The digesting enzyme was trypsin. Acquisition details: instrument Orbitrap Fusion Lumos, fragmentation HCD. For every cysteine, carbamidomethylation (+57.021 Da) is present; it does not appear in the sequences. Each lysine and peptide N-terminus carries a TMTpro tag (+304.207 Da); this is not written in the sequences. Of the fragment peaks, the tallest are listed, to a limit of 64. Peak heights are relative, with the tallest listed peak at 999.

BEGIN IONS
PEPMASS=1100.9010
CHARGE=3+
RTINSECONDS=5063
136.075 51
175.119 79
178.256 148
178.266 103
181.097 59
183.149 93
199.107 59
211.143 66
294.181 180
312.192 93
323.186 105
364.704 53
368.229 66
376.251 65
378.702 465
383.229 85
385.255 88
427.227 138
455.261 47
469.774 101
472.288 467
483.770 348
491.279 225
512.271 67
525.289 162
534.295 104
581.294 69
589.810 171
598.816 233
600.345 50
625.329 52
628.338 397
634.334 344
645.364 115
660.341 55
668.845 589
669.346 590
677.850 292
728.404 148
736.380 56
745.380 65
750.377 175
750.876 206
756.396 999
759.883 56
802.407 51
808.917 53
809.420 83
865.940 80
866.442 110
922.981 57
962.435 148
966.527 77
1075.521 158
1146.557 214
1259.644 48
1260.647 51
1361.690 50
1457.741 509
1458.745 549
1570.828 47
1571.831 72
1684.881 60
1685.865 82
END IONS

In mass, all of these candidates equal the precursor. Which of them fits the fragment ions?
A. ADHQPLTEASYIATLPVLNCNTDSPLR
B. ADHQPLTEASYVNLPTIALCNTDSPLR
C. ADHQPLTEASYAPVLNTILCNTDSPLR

B; ADHQPLTEASYVNLPTIALCNTDSPLR. The b and y ion matches total 18 for A, 25 for B and 20 for C.

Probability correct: 99%
Marked peaks: 136.075: imm(Y) | 175.119: y1 | 181.097: internal PT-H2O | 183.149: internal PL-CO | 199.107: internal PT | 211.143: internal PL | 294.181: internal PLT-H2O | 312.192: internal PLT | 368.229: y3-NH3 | 376.251: b1 | 378.702: b4++ | 383.229: internal PTIA | 385.255: y3 | 427.227: b5++ | 455.261: y4-NH3 | 472.288: y4 | 483.770: b6++ | 491.279: b2 | 512.271: internal PLTEA | 525.289: b7-H2O++ | 534.295: b7++ | 589.810: b8-H2O++ | 598.816: b8++ | 600.345: a3 | 625.329: b9-H2O++ | 628.338: b3 | 634.334: b9++ | 668.845: b10-H2O++ | 669.346: b10-H2O++ 13C | 677.850: b10++ | 728.404: a4 | 750.377: b11-H2O++ | 750.876: b11-H2O++ 13C | 756.396: b4 | 802.407: y7 | 808.917: b12++ | 809.420: b12++ 13C | 865.940: b13++ | 866.442: b13++ 13C | 962.435: y8 | 966.527: b6 | 1075.521: y9 | 1146.557: y10 | 1259.644: y11 | 1260.647: y11 13C | 1457.741: y13 | 1458.745: y13 13C | 1570.828: y14 | 1571.831: y14 13C | 1684.881: y15